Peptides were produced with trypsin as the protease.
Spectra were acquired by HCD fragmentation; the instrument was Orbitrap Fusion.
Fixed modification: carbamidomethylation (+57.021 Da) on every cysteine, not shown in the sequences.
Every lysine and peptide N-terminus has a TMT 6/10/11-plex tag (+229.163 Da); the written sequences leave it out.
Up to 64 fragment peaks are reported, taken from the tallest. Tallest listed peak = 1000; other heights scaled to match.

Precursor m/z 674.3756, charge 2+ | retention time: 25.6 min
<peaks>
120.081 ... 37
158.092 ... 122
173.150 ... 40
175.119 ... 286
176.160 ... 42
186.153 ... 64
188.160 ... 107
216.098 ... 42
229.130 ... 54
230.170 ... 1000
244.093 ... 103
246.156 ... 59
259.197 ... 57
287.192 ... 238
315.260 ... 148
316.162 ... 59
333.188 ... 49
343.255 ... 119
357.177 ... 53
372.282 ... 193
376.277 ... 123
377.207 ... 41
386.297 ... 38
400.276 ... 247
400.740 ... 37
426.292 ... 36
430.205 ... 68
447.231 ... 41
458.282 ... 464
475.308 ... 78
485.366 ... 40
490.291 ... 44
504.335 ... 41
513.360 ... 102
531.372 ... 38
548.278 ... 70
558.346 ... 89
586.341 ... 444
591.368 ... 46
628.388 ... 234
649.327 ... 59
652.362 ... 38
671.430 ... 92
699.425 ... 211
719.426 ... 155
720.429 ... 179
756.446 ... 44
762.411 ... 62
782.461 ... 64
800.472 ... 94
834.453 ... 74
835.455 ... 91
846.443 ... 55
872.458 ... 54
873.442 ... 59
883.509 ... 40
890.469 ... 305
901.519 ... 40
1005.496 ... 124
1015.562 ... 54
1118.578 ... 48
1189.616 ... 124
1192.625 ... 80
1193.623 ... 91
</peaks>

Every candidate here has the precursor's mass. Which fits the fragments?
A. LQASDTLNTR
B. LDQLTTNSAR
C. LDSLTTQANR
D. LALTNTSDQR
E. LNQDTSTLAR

B, that is, LDQLTTNSAR. How many b and y ions match? 3 for A, 16 for B, 5 for C, 3 for D and 4 for E.

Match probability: 99%
Peak labels:
mz,ion
158.092,y1-NH3
175.119,y1
216.098,internal TN
229.130,y2-NH3
230.170,tag ion
244.093,internal DQ
246.156,y2
315.260,a1
316.162,y3-NH3
333.188,y3
343.255,b1
357.177,internal DQL
430.205,y4-NH3
447.231,y4
458.282,b2
548.278,y5
558.346,a3
586.341,b3
649.327,y6
671.430,a4
699.425,b4
762.411,y7
782.461,b5-H2O
800.472,b5
872.458,y8-H2O
873.442,y8-NH3
883.509,b6-H2O
890.469,y8
901.519,b6
1005.496,y9
1015.562,b7